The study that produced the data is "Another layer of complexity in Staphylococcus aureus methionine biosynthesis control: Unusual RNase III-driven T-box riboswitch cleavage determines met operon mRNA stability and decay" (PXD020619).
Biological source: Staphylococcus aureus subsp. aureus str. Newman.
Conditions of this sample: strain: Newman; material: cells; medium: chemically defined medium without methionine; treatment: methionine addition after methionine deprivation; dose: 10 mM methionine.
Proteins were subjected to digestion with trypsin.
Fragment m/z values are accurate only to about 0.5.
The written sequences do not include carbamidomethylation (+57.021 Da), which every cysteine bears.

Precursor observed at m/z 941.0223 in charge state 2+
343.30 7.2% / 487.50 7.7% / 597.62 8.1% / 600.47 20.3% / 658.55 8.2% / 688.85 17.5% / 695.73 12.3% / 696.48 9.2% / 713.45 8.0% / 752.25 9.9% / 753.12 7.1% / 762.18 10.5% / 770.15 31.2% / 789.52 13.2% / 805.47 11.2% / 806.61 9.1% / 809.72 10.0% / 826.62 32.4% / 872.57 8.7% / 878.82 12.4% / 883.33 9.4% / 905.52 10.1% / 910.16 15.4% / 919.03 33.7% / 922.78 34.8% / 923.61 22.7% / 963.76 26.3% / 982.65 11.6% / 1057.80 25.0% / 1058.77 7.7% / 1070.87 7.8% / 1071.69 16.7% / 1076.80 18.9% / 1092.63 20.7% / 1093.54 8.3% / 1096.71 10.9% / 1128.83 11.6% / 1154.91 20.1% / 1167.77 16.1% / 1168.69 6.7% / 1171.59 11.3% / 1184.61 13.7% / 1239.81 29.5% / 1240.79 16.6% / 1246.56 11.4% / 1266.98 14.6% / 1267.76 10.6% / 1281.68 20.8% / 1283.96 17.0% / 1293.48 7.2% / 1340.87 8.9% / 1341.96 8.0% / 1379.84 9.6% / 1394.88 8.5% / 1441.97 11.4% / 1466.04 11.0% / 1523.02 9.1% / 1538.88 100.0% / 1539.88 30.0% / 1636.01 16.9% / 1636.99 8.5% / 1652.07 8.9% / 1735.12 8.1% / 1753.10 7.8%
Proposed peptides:
1. KTLPTTFEFTDIAGIVK | 90%
2. KTIPTTFEFTDIAGIVK | 5%
The I/L forms fit the peaks equally well.
Monoisotopic mass: 1880.0295 Da
Precursor mass error: +0.3 ppm
Intensity explained: 45%
Taxon: Staphylococcus aureus
Precursor neutral mass: 1880.030 Da
Residues whose order the peaks leave open: P4-T5, F9-D11, A13-G14, V16-K17
Fragment annotation (first sequence):
487.50  y5
600.47  y6 +I
963.76  y9 +FTD
1092.63  y10 +E
1239.81  y11 +F
1340.87  y12 +T
1538.88  y14 +PT
770.15  y14(2+)
1652.07  y15 +L
826.62  y15(2+)
1753.10  y16 +T
343.30  b3 +KTL
789.52  b7
1281.68  b11
1394.88  b12 +I
762.18  b14(2+) +AG
1636.01  b15 +I
1093.54  y10 isotope
1240.79  y11 isotope
1341.96  y12 isotope
1539.88  y14 isotope
1636.99  b15 isotope